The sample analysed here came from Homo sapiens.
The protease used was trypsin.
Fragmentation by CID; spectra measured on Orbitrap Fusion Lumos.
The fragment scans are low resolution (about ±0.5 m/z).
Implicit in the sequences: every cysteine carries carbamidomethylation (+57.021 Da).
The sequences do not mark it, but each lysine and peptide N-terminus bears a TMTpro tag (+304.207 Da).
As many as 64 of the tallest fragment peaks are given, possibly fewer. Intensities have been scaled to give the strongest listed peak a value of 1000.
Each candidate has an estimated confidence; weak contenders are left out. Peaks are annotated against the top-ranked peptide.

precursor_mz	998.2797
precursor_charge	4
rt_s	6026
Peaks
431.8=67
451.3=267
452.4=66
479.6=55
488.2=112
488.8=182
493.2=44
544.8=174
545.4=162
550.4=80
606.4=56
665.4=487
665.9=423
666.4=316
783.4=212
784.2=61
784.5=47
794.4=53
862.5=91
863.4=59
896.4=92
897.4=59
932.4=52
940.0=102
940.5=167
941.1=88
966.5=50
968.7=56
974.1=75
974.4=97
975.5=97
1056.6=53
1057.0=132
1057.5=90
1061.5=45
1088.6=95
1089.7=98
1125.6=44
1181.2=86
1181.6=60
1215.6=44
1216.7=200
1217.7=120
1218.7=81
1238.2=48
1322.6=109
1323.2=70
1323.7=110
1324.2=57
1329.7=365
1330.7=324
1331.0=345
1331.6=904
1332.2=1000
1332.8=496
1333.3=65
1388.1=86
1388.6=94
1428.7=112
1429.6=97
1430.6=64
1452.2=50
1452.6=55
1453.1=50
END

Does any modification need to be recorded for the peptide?
No modification to report.

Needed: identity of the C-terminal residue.
Lysine, K.

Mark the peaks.
y1	451.3
y1 iso1	452.4
b6(2+)	488.2
b2	493.2
b7(2+)	544.8
y2	550.4
b3	606.4
y3	665.4
y4	794.4
b5	862.5
b5 iso1	863.4
y14(2+)	940.0
b16(2+)	1057.0
b7	1088.6
y18-18(2+)	1181.2
b8	1216.7
b8 iso1	1217.7
y9-17	1323.7
b9	1329.7
b9 iso1	1330.7
y21(2+)	1331.6
y22(2+)	1388.1

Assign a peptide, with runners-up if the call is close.
STLQQLLQLPQGEEEIPEQIANTETTEDVK [99%]

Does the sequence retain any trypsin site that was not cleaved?
No missed sites.

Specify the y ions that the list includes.
y1, y2, y3, y4, y14, y21 and y22.

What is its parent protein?
Condensin complex subunit 1 (NCAPD2, Q15021), residues 488 to 517.